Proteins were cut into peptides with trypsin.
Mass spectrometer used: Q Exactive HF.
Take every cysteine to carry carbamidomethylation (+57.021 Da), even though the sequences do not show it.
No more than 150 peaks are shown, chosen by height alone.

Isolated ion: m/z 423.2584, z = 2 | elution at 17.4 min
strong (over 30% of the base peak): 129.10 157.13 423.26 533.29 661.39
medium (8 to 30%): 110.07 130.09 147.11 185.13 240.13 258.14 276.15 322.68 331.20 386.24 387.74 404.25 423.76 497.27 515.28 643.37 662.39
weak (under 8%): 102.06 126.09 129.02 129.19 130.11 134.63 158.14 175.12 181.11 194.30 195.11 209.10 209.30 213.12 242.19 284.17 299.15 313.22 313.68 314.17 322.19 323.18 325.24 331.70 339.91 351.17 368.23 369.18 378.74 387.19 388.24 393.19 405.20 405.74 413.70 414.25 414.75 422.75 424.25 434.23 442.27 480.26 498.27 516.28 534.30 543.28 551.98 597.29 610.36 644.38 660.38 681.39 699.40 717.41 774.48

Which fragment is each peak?
y1 at 147.11 | y2 at 276.15 | y3 at 404.25 | y4 at 533.29 | y5 at 661.39 | y5^2 at 331.20 | y6 at 774.48 | y6^2 at 387.74 | b2 at 185.13 | b3 at 313.22 | b4 at 442.27 | b6 at 699.40 | y1-H2O at 129.10 | y1-NH3 at 130.09 | y2-H2O at 258.14 | y3-H2O at 386.24 | y4-H2O at 515.28 | y5-H2O at 643.37 | y5-H2O^2 at 322.19 | y5-NH3^2 at 322.68 | y6-H2O^2 at 378.74 | b4-NH3^2 at 213.12 | b6-H2O at 681.39 | a2 at 157.13 | precursor-H2O^2 at 414.25 | precursor^2 at 423.26 | LK internal at 242.19 | EKE-H2O internal at 369.18 | EKE internal at 387.19 | imm. E at 102.06 | y1-H2O+i at 130.11 | a2+i at 158.14 | y5-NH3^2+i at 323.18 | y5^2+i at 331.70 | y6^2+i at 388.24 | precursor-H2O^2+i at 414.75 | precursor^2+i at 423.76 | y4+i at 534.30 | y5-H2O+i at 644.38 | y5+i at 662.39

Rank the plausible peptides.
ALKEKEK [confident, 99%]

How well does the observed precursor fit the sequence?
Taking 423.2582 as the calculated m/z, the error equals +0.5 ppm.

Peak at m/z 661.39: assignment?
m/z 661.39: y5, the last 5 residues (KEKEK), charge 1+.

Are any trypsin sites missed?
Uncut after K3 and K5; total 2.

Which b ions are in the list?
b2, b3, b4 and b6.